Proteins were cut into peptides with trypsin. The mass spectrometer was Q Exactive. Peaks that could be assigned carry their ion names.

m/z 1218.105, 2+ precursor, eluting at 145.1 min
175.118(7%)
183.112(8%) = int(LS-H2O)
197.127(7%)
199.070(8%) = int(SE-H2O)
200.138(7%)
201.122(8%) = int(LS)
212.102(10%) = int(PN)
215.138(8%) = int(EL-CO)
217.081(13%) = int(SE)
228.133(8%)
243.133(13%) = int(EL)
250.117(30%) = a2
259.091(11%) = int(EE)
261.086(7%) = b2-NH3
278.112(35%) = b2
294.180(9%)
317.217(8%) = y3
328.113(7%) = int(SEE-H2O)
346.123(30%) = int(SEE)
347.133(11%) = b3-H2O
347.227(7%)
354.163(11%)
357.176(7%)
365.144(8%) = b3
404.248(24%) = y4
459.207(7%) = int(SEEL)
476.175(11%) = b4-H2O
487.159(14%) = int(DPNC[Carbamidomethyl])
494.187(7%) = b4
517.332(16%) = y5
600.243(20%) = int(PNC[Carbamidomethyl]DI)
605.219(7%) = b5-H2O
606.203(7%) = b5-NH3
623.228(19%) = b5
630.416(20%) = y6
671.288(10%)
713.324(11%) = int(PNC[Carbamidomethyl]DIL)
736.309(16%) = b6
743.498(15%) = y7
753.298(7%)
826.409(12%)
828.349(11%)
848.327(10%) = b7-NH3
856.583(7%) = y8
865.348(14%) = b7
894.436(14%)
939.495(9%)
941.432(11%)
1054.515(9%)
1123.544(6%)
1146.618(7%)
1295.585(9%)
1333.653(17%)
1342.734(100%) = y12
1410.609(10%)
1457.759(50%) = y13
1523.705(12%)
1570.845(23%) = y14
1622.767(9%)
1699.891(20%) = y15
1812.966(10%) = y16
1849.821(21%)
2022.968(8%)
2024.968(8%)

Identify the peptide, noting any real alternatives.
NYSEELELDPNC[Carbamidomethyl]DILLLSAVK (0.99)

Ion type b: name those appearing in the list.
b2, b3, b4, b5, b6 and b7.

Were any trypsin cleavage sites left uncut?
None present.

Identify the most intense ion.
The peak at m/z 1342.734 is assigned to y12, which represents the last 12 residues (PNCDILLLSAVK), charge 1+.

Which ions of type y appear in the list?
y3, y4, y5, y6, y7, y8, y12, y13, y14, y15 and y16.